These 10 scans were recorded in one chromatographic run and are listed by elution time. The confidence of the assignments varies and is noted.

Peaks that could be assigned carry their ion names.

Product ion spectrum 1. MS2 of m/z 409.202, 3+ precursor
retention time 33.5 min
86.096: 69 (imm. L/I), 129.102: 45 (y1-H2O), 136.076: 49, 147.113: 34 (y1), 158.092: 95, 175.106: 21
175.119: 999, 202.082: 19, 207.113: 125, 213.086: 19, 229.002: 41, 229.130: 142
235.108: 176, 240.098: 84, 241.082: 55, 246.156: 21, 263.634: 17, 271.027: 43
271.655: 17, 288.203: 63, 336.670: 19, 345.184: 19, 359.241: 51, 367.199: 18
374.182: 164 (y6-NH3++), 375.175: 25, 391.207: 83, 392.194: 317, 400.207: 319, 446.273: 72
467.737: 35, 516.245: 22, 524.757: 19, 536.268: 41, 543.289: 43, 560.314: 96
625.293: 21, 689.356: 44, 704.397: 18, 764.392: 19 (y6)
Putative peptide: INSM[Oxidation]QDVM[Oxidation]KK (low)

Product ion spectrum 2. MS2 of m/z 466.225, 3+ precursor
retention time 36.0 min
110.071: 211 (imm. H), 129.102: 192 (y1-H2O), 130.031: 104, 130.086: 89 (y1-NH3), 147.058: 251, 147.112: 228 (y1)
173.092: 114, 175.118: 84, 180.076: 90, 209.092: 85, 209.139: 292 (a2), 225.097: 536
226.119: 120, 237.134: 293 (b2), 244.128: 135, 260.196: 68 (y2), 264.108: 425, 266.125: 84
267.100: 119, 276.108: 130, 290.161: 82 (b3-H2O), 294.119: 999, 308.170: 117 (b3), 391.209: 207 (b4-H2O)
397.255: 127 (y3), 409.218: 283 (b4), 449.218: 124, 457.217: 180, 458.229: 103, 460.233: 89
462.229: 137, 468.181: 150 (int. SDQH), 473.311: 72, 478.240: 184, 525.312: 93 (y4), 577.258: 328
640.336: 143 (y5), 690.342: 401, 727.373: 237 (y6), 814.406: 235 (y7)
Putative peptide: HVATC[+71.0371]SSDQHIK (high)

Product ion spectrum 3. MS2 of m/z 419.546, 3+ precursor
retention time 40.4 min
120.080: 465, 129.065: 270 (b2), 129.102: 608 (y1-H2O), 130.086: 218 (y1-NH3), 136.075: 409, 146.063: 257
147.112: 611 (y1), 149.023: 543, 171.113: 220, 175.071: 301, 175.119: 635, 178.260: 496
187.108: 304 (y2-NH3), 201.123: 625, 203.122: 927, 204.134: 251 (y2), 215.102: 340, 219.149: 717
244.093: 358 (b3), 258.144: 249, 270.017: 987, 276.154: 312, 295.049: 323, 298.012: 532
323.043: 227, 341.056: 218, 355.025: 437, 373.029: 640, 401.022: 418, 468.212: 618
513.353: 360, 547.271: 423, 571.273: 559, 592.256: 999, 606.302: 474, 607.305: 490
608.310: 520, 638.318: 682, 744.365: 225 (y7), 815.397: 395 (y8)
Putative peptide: GADVVATTNSHGK (high)
Mods: none; Intensity explained: 17%; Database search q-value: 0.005; Order not shown by the fragments: G1-A2, T7-H11

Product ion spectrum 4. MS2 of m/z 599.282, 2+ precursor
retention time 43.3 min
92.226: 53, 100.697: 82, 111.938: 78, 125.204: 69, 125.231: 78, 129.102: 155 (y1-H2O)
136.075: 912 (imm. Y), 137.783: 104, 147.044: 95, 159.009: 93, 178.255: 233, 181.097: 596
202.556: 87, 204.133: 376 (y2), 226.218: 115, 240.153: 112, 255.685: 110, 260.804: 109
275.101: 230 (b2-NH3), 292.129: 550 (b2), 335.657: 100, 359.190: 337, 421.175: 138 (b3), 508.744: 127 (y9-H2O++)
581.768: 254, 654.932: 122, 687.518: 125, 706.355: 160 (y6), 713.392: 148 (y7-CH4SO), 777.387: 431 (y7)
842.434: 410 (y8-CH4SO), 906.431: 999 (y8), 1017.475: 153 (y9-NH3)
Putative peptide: YQEAM[Oxidation]QQVGK (high)
Mods: oxidation on M5; Intensity explained: 62%; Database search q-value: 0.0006; Order not shown by the fragments: Y1-Q2, M5-V8, G9-K10

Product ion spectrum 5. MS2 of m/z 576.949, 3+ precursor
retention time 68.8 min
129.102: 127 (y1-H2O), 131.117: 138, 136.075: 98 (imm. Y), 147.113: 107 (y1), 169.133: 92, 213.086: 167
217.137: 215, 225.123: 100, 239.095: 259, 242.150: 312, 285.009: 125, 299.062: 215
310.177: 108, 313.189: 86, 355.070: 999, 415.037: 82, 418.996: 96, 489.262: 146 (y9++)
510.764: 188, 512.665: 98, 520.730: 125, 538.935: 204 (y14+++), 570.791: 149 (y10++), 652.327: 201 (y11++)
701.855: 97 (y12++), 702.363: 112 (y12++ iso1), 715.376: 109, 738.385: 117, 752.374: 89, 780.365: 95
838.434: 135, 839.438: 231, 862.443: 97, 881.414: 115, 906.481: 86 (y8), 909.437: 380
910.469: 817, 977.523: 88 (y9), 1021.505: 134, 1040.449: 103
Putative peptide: GGPDVYYAASHVEHVK (high)
Mods: none; Intensity explained: 20%; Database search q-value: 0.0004; Order not shown by the fragments: P3-D4, A9-V15

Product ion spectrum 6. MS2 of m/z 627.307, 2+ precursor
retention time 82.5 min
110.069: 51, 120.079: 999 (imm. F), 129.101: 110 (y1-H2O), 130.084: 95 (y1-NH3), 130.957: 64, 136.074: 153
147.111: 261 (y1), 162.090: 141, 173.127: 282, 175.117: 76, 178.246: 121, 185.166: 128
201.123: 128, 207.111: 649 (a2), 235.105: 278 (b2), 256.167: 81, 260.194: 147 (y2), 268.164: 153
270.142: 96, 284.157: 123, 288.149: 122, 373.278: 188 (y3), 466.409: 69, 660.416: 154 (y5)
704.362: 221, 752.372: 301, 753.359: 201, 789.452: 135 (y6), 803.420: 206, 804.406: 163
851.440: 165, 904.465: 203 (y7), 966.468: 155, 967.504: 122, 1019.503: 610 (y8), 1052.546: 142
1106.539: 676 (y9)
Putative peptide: FSDDEC[+71.0371]ILIK (high)

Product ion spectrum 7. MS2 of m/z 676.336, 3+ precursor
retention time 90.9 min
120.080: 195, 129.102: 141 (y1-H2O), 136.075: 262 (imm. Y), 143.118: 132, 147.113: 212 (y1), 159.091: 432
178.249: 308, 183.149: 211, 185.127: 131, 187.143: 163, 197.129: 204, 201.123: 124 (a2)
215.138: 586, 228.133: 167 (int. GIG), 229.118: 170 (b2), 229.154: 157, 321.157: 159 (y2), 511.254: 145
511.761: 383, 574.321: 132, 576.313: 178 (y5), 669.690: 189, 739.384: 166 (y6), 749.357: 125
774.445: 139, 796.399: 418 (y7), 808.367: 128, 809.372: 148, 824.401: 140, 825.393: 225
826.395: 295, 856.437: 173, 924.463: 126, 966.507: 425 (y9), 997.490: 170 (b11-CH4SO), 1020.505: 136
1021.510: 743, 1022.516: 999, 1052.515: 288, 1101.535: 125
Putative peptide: LDAGTNATM[+15.9949]GIGLGYALAC[+71.0371]K (high)

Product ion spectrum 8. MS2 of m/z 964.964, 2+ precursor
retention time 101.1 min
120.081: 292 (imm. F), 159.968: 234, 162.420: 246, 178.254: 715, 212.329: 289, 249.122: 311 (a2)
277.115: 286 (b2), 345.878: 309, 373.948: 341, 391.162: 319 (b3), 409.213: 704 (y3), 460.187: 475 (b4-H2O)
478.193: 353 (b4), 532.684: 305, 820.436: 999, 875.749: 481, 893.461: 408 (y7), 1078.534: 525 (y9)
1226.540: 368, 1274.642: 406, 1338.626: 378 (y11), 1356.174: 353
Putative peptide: FENSIIM[Oxidation]GQGQWIFDK (high)
Mods: oxidation on M7; Intensity explained: 45%; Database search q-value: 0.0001; Order not shown by the fragments: F1-E2, I6-M7, G8-Q9, G10-I13, F14-K16

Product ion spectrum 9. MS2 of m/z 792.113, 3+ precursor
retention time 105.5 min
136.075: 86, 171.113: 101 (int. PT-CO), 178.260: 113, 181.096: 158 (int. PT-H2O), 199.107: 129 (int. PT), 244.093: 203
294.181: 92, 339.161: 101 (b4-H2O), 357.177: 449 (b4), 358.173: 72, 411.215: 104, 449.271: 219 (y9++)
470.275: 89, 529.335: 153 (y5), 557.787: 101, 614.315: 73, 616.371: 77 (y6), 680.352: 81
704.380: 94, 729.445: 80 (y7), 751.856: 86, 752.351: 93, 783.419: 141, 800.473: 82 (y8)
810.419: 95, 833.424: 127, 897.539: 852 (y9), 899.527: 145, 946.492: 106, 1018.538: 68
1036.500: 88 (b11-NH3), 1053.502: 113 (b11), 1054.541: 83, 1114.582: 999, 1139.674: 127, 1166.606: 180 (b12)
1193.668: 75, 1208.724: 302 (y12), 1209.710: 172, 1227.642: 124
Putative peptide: SAPTPLAEASQIPTIPALSPLTAK (high)
Mods: none; Intensity explained: 46%; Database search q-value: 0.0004; Order not shown by the fragments: S1-T4, P5-Q11, P13-I15, P20-K24

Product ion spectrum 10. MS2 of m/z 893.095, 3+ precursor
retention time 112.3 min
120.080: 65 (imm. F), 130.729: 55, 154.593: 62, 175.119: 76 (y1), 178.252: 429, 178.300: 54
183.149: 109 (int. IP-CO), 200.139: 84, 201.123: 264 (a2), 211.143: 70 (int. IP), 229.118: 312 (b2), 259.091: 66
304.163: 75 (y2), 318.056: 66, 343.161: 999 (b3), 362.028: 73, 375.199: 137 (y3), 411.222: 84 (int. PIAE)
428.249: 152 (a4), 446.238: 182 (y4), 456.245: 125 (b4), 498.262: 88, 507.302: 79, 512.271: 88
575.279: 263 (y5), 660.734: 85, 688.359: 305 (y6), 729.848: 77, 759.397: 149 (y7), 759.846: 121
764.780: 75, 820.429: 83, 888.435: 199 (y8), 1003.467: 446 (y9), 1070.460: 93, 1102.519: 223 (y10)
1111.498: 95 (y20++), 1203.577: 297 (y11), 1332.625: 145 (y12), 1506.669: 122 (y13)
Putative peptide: DINIPIAESFAC[+71.0371]ETVDEALEAAER (high)

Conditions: Experimental condition: organism: Saccharomyces cerevisiae. The protein sample was treated with trypsin for digestion. Ion dissociation was performed by HCD.